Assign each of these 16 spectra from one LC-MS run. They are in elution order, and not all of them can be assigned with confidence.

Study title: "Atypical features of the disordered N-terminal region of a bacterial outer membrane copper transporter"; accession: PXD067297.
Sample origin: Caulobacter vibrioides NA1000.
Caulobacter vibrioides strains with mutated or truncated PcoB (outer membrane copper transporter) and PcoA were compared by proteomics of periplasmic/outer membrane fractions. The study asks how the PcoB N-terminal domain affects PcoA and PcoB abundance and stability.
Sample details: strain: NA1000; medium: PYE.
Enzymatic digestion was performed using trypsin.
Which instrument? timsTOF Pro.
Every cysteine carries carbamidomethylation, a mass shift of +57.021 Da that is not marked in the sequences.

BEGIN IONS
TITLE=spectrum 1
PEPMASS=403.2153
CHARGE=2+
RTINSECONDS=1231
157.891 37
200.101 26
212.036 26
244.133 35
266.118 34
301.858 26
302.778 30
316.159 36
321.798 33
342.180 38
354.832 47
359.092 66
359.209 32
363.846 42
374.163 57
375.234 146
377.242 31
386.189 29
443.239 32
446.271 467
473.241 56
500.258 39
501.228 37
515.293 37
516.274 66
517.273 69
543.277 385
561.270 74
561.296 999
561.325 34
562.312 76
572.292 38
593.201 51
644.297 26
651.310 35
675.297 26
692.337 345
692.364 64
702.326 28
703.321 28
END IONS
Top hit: IMDALSR, probability 98%
PTMs: none | Monoisotopic mass: 804.4164 Da | Neutral mass: 804.416 Da
Fragment annotation:
- y3, 375.234
- y4, 446.271
- y5, 561.296
- y6, 692.337

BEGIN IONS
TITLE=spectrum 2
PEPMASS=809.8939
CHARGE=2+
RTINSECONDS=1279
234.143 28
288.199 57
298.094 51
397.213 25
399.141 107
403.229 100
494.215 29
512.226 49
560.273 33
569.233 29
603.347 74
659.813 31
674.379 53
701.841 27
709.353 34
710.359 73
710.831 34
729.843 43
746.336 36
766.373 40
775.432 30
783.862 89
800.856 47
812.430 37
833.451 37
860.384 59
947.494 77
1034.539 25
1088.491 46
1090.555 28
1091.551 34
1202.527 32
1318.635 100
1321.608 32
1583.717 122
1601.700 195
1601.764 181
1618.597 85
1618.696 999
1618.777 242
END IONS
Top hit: SNVNNGSNGTATVDLR, probability 99%
PTMs: none | Monoisotopic mass: 1617.7707 Da | Neutral mass: 1617.773 Da
Fragment annotation:
- y2, 288.199
- y3, 403.229
- b6-NH3, 569.233
- y5, 603.347
- y13++, 659.813
- y6, 674.379
- y14++, 709.353
- y15++, 766.373
- y7, 775.432
- y11, 1090.555
- y11 13C, 1091.551
- y13, 1318.635
- precursor, 1618.777

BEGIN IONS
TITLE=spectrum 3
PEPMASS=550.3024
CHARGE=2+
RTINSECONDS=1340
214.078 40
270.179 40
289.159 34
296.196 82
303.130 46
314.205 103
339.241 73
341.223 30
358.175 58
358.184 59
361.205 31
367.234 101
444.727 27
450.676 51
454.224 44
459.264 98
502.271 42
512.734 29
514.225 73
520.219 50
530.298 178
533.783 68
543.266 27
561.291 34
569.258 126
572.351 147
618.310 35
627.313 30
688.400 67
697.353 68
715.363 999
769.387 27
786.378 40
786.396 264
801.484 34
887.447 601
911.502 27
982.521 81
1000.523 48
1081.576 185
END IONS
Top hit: VLTAPGEAVDK, probability 99%
PTMs: none | Monoisotopic mass: 1098.5921 Da | Neutral mass: 1098.590 Da
Fragment annotation:
- b3-H2O, 296.196
- b3, 314.205
- y7++, 358.184
- y3, 361.205
- b4-H2O, 367.234
- y5, 561.291
- int(PGEAVD), 569.258
- y6, 618.310
- y7-H2O, 697.353
- y7, 715.363
- y8, 786.396
- y9, 887.447
- y10-H2O, 982.521
- y10, 1000.523

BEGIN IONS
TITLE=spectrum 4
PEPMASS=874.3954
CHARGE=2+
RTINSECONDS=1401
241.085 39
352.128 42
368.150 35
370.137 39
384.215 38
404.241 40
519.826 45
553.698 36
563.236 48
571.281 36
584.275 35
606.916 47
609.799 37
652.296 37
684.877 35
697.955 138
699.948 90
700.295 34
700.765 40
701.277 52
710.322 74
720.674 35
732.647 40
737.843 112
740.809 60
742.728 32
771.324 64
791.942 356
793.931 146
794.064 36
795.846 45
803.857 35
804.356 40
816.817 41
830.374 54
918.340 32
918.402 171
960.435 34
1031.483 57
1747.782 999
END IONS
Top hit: AAMGNSGQIFAHDSDAR, probability 90%
PTMs: none | Monoisotopic mass: 1746.7744 Da | Neutral mass: 1746.776 Da
Fragment annotation:
- y5, 563.236
- b12-H2O++, 584.275
- y12++, 652.296
- y6, 700.295
- y14++, 737.843
- y7, 771.324
- b9, 830.374
- y8, 918.402
- b10-NH3, 960.435
- y9, 1031.483

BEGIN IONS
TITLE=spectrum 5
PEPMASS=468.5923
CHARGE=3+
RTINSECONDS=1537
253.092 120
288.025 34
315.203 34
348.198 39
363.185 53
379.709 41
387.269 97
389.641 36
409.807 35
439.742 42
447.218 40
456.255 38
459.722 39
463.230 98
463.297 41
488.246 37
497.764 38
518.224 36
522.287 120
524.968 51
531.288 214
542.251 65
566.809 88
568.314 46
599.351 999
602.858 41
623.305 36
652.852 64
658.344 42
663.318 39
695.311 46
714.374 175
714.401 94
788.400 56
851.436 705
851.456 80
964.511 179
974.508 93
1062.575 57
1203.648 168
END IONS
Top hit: VTAAPIHDPDVIR, probability 99%
PTMs: none | Monoisotopic mass: 1402.7569 Da | Neutral mass: 1402.755 Da
Fragment annotation:
- int(HD), 253.092
- y3, 387.269
- int(PIHD), 463.230
- y9-H2O++, 522.287
- y9++, 531.288
- y10++, 566.809
- y5, 599.351
- y12++, 652.852
- y6, 714.374
- y7, 851.436
- y8, 964.511
- y11, 1203.648

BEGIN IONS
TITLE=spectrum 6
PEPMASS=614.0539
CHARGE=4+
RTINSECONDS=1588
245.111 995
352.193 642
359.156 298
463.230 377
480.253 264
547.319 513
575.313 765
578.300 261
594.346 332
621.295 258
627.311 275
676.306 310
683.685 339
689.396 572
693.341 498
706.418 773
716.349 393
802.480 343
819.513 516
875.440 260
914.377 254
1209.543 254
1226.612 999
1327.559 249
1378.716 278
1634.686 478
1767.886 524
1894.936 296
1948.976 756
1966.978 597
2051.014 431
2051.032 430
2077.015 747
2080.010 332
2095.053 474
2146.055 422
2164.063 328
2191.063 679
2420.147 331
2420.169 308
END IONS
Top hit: QLTHLLIYNNGEHPHQAQNPE, probability 90%
PTMs: none | Monoisotopic mass: 2452.1884 Da | Neutral mass: 2452.186 Da
Fragment annotation:
- y2, 245.111
- y3, 359.156
- b4-NH3, 463.230
- b4, 480.253
- b6-NH3, 689.396
- b6, 706.418
- b7-NH3, 802.480
- b7, 819.513
- b15-H2O++, 875.440
- b12-H2O, 1378.716
- y14, 1634.686
- b15, 1767.886
- b17-H2O, 1948.976
- b17, 1966.978
- b18-H2O, 2077.015
- b18, 2095.053
- b19-H2O, 2191.063

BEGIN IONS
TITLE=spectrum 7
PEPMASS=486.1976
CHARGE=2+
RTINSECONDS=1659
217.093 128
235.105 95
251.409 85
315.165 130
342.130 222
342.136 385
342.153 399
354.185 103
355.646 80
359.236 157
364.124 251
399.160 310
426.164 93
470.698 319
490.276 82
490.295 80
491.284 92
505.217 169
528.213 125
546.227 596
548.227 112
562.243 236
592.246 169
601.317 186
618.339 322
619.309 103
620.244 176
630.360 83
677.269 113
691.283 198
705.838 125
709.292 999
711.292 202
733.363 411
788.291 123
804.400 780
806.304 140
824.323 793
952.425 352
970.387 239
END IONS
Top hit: FDYFGHGE, probability 99%
PTMs: none | Monoisotopic mass: 970.3821 Da | Neutral mass: 970.381 Da
Fragment annotation:
- a2, 235.105
- y3, 342.136
- int(FGH), 342.153
- y4, 399.160
- b3, 426.164
- int(YFGH), 505.217
- y5-H2O, 528.213
- y5, 546.227
- y6-H2O, 691.283
- y6, 709.292
- y7-H2O, 806.304
- b7, 824.323

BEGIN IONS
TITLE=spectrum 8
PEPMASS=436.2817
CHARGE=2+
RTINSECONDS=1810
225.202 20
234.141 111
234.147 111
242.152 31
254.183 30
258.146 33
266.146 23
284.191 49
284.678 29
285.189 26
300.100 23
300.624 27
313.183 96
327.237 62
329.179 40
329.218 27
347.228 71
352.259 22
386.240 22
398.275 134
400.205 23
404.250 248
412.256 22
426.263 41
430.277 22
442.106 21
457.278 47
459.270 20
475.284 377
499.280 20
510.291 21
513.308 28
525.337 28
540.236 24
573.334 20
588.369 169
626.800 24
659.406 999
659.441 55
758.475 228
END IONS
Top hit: IVAIAGLSK, probability 99%
PTMs: none | Monoisotopic mass: 870.5539 Da | Neutral mass: 870.549 Da
Fragment annotation:
- y2, 234.147
- int(GLS), 258.146
- int(AGLS), 329.179
- y3-H2O, 329.218
- y3, 347.228
- y4-H2O, 386.240
- y4, 404.250
- y5-H2O, 457.278
- y5, 475.284
- b6, 525.337
- y6, 588.369
- y7, 659.406
- y8, 758.475

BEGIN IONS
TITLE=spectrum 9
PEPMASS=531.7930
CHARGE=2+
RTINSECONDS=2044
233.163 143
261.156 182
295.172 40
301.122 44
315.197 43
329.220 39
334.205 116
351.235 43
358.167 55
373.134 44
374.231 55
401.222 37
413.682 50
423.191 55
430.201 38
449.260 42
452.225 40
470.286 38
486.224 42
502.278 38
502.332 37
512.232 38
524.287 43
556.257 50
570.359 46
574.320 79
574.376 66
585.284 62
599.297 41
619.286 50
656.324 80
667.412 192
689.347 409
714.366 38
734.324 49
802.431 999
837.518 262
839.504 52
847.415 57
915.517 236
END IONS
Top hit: FLLDQ[Deamidated]AGVAK, probability 60%
Neutral mass: 1061.571 Da
Fragment annotation:
- a2, 233.163
- b2, 261.156
- int(DQ[Deamidated]AG), 373.134
- y9-H2O++, 449.260
- y6, 574.320
- b6, 689.347
- y8, 802.431
- y9, 915.517

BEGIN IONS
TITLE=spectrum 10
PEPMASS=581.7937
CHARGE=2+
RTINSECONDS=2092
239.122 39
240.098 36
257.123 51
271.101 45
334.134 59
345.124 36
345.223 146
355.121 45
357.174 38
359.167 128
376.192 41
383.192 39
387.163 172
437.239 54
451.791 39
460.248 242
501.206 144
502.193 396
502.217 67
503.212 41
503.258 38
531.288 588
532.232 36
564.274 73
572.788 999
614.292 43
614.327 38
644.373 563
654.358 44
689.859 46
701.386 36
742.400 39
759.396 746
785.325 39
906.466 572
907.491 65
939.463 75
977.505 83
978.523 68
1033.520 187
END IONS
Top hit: QGAFDIADVAR, probability 99%
PTMs: none | Monoisotopic mass: 1161.5778 Da | Neutral mass: 1161.573 Da
Fragment annotation:
- b3-NH3, 240.098
- b3, 257.123
- y3, 345.223
- int(ADVA), 357.174
- b4-NH3, 387.163
- y4, 460.248
- b5-H2O, 501.206
- b5-NH3, 502.193
- y5, 531.288
- precursor-H2O++, 572.788
- b6-H2O, 614.292
- y6, 644.373
- y7, 759.396
- y8, 906.466
- y9, 977.505

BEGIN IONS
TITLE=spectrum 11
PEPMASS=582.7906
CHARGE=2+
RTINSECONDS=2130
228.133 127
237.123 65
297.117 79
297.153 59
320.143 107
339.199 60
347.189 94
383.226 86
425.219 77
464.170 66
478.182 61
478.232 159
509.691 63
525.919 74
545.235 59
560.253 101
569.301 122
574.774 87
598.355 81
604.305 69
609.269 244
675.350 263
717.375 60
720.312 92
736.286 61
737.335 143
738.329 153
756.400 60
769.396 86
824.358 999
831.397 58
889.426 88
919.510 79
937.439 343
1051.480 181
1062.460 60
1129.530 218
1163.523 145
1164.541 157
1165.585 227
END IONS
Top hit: LNLSQMMAQ[Deamidated]K, probability 98%
PTMs: deamidation on Q9 | Monoisotopic mass: 1163.5679 Da | Neutral mass: 1163.567 Da
Fragment annotation:
- b2, 228.133
- y3, 347.189
- y4, 478.232
- y5, 609.269
- y6-NH3, 720.312
- y6, 737.335
- y7, 824.358
- b8, 889.426
- y8, 937.439
- y9, 1051.480

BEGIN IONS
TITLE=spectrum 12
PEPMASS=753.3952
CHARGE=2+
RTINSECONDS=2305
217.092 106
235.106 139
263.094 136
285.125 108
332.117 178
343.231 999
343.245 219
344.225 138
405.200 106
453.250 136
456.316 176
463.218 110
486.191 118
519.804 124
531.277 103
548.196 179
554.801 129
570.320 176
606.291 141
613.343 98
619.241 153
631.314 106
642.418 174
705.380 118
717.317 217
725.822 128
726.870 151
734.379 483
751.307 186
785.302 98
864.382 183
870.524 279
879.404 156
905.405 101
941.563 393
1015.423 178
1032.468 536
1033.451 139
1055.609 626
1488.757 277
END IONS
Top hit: FDSTNADLSVIPVK, probability 90%
PTMs: none | Monoisotopic mass: 1504.7773 Da | Neutral mass: 1504.776 Da
Fragment annotation:
- a2, 235.106
- y3, 343.231
- y4, 456.316
- y10-NH3++, 519.804
- b5-NH3, 548.196
- y11-NH3++, 570.320
- y12-H2O++, 613.343
- b6-NH3, 619.241
- y6, 642.418
- b8, 864.382
- y8, 870.524
- y9, 941.563
- b10-H2O, 1032.468
- b10-NH3, 1033.451
- y10, 1055.609

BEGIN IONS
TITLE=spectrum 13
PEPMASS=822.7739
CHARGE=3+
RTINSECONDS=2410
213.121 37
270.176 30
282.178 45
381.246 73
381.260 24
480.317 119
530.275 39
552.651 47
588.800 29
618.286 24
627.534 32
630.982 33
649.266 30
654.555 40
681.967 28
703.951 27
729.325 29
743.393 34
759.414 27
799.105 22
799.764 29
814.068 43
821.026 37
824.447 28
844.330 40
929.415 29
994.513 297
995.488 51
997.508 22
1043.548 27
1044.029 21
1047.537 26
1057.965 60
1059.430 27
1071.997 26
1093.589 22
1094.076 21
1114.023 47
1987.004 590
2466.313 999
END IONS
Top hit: APLVVPPDYALRPPAPGEPRPQE, probability 40%
Neutral mass: 2465.300 Da
Fragment annotation:
- b3, 282.178
- b4, 381.246
- b5, 480.317
- y19++, 1043.548
- y18, 1987.004
- precursor, 2466.313

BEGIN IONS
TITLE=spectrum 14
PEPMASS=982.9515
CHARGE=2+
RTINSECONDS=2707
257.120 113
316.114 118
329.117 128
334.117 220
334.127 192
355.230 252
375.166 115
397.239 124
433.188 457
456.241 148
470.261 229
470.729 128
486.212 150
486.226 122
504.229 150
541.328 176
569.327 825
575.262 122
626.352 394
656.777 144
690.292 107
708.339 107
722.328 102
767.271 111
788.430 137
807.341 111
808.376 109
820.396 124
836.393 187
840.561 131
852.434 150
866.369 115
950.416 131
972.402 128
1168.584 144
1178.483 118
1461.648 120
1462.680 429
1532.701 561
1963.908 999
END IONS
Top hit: ALGLDVGPM[Oxidation]SGFDNAAVDAE, probability 90%
PTMs: oxidation on M9 | Monoisotopic mass: 1963.8833 Da | Neutral mass: 1963.888 Da
Fragment annotation:
- y3-H2O, 316.114
- y3, 334.127
- b4, 355.230
- y4, 433.188
- b5, 470.261
- y5-H2O, 486.226
- y5, 504.229
- b6, 569.327
- y6, 575.262
- b7, 626.352
- b9-H2O, 852.434
- b15, 1461.648
- b16, 1532.701

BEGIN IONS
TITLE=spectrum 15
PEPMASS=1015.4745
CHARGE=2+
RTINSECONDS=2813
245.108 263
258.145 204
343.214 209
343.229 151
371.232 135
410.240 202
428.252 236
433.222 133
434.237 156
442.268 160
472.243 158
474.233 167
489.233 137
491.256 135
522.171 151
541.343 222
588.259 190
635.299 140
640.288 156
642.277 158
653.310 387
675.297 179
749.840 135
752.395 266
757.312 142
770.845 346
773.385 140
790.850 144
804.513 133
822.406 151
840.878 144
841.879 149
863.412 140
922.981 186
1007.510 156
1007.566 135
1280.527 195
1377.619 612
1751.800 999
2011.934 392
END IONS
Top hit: VSAIGLGCM[Oxidation]GMGQVYGTALE, probability 55%; alternatively VSAIGLGCMGM[Oxidation]GQVYGTALE, probability 35%
The fragments leave the site open.
Neutral mass: 2028.934 Da
Fragment annotation (first sequence):
- b3, 258.145
- b4, 371.232
- b5-H2O, 410.240
- b5, 428.252
- y4, 433.222
- y5-H2O, 472.243
- b6, 541.343
- y6-H2O, 635.299
- y6, 653.310
- y7, 752.395
- y8-NH3, 863.412
- b14, 1377.619
- b18-H2O, 1751.800

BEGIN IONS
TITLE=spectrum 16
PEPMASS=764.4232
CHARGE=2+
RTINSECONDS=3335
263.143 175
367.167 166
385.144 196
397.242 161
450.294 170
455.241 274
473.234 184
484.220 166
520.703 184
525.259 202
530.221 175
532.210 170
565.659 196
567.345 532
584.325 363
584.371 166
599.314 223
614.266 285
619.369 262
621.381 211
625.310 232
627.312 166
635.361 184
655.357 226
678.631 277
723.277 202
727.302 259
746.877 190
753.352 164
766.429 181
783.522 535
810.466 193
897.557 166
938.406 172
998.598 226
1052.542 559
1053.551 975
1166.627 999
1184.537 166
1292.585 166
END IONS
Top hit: VIGPTVVGSDGALVIM, probability 85%
PTMs: none | Monoisotopic mass: 1526.8378 Da | Neutral mass: 1526.832 Da
Fragment annotation:
- y2, 263.143
- int(PTVV), 397.242
- b6, 567.345
- b9, 810.466
- b12, 1053.551
- b13, 1166.627